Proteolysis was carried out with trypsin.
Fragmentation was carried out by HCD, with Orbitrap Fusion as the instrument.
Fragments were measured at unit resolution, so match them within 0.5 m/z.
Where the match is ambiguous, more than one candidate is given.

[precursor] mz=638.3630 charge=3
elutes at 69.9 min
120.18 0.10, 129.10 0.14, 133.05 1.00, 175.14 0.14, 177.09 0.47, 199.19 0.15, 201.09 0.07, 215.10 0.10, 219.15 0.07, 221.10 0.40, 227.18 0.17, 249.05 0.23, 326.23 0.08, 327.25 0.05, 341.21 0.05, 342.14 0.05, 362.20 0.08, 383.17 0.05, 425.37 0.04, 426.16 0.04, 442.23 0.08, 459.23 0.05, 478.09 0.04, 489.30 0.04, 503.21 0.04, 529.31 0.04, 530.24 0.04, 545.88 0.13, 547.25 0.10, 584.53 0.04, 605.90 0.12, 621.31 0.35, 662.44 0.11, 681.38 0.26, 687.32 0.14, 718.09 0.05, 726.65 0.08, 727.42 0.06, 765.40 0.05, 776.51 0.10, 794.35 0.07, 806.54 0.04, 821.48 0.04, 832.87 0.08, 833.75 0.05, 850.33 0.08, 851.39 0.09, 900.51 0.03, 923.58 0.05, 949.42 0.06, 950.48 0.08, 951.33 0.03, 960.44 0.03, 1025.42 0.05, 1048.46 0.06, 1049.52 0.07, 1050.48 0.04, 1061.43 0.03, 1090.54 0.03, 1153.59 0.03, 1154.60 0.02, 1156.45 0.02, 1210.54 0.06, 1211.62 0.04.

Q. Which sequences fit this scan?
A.
* TFLVEIGTEELPPKALR (almost certain)

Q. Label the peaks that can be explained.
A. a2 at 221.10, y6 at 681.38, b2 at 249.05, y1 at 175.14, y11 2+ at 605.90, y12 2+ at 662.44, y14 2+ or y7-H2O at 776.51, imm F at 120.18, b3 at 362.20, y15 2+ at 832.87, y7 at 794.35, y11 at 1210.54, y8 at 923.58, y5 at 584.53, y11 isotope at 1211.62, y10 at 1153.59, y10 isotope at 1154.60